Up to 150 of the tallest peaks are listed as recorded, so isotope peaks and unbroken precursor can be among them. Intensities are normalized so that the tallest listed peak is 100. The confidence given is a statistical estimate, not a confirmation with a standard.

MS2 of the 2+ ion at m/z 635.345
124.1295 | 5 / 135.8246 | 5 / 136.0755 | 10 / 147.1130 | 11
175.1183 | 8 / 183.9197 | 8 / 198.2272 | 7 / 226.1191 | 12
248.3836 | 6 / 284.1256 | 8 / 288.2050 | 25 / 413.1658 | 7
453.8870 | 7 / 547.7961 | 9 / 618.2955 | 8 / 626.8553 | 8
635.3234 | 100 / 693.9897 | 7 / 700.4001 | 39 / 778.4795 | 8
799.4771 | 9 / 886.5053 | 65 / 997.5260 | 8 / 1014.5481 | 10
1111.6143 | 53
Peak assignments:
y1 +R	175.1183
y2 +L	288.2050
y6	700.4001
y7 +V	799.4771
y8 +S	886.5053
y9 +Q	1014.5481
y10 +P	1111.6143
y9-NH3	997.5260
y10-NH3 2+	547.7961
int(PQ)	226.1191
Likeliest peptide: GTPQSVSPLDLR [confident]
Mods: none
Elemental formula: C54H92N16O19
Explained intensity: 54%
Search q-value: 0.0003
Species: Trichoplusia ni
Precursor neutral mass: 1268.675 Da
Residues whose order the peaks leave open: G1-T2, S7-D10

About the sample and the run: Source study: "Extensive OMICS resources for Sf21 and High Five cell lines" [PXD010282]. Organisms in this study: Spodoptera frugiperda and Trichoplusia ni. Recorded for this sample: strain: High Five; material: cells; extract: tryptic peptides, high pH reversed-phase prefractionated; method: MaxQuant Andromeda peak list, HCD FTMS. Peptides were generated by digestion with trypsin. Where isotope peaks gave a fragment's charge, it was converted to its singly charged m/z.